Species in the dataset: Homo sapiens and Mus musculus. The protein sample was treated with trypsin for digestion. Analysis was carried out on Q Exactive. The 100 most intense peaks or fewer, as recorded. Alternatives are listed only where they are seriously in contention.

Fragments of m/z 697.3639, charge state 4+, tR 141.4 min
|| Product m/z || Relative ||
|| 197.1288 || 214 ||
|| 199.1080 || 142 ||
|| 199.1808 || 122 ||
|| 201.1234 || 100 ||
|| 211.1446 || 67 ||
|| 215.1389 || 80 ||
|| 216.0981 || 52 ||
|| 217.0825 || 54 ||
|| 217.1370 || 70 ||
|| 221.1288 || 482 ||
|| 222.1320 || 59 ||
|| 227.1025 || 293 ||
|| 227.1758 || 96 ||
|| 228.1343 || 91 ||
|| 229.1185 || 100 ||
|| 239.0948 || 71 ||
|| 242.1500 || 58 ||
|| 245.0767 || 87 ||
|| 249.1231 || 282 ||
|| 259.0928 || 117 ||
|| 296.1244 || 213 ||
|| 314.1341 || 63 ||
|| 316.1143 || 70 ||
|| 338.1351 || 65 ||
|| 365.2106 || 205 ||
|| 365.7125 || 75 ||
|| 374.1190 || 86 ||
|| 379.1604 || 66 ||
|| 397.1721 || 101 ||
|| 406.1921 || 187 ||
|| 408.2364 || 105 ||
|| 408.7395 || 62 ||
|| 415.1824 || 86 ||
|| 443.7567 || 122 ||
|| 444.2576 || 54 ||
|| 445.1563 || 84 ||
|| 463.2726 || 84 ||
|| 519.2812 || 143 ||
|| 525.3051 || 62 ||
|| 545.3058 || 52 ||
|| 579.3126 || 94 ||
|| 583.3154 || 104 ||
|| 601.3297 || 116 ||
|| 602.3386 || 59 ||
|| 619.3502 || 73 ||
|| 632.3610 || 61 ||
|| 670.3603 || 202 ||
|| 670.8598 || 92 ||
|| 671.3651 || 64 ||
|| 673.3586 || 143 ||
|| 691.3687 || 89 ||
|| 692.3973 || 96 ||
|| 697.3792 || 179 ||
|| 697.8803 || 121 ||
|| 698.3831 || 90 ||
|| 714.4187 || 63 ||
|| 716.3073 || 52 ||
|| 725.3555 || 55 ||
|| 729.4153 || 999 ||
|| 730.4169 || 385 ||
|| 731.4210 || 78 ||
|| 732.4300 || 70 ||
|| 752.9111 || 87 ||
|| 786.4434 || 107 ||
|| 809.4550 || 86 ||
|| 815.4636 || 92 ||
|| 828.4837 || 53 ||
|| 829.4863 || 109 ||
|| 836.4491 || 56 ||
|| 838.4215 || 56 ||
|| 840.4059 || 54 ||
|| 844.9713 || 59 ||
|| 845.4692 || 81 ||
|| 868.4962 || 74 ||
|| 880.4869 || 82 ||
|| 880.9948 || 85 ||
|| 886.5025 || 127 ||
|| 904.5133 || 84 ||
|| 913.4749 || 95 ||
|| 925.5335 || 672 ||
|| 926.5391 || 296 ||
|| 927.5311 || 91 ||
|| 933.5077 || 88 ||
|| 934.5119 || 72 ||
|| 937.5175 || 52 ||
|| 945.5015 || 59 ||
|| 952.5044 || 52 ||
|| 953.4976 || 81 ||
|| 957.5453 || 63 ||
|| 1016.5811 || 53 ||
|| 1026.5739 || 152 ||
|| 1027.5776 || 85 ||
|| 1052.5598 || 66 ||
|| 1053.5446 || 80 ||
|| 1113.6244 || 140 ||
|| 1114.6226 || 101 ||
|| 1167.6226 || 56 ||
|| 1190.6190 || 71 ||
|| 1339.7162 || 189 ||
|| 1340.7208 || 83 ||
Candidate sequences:
#1 TFLGSILTAVADEEPESTPVPLLGSDK	very strong
Modified residues: none; Elemental formula: C124H200N28O44; Calculated mass: 2785.4273 Da; Precursor mass error: -0.3 ppm; Backbone bonds with an ion: 12 of 26; Protein match: Sperm-associated antigen 5 (SPAG5, Q96R06); Organism: Homo sapiens; Observed mass: 2785.426 Da
Fragment matches: 197.13 -> internal PV, 199.11 -> internal TP, 199.18 -> internal IL-CO, 201.12 -> internal SI, 211.14 -> internal PL, 215.14 -> internal LT, 217.08 -> internal ES, 221.13 -> a2, 222.13 -> a2 iso1, 227.10 -> internal EP, 227.18 -> internal IL, 242.15 -> internal AVA, 245.08 -> internal DE, 249.12 -> b2, 259.09 -> internal EE, 296.12 -> internal PES-H2O, 314.13 -> internal PES, 316.11 -> internal ADE, 365.21 -> y7++, 365.71 -> y7++ iso1, 374.12 -> internal DEE, 406.19 -> y4, 415.18 -> internal VADE, 445.16 -> internal ADEE, 463.27 -> y9++, 519.28 -> y5, 601.33 -> b6-H2O, 602.34 -> b6-H2O iso1, 619.35 -> b6, 632.36 -> y6, 670.36 -> y13++, 670.86 -> y13++ iso1, 671.37 -> y13++ iso2, 714.42 -> b7-H2O, 729.42 -> y7, 730.42 -> y7 iso1, 731.42 -> y7 iso2, 732.43 -> y7 iso3, 815.46 -> b8-H2O, 828.48 -> y8, 886.50 -> b9-H2O, 904.51 -> b9, 925.53 -> y9, 926.54 -> y9 iso1, 1026.57 -> y10, 1027.58 -> y10 iso1, 1113.62 -> y11, 1114.62 -> y11 iso1, 1339.72 -> y13, 1340.72 -> y13 iso1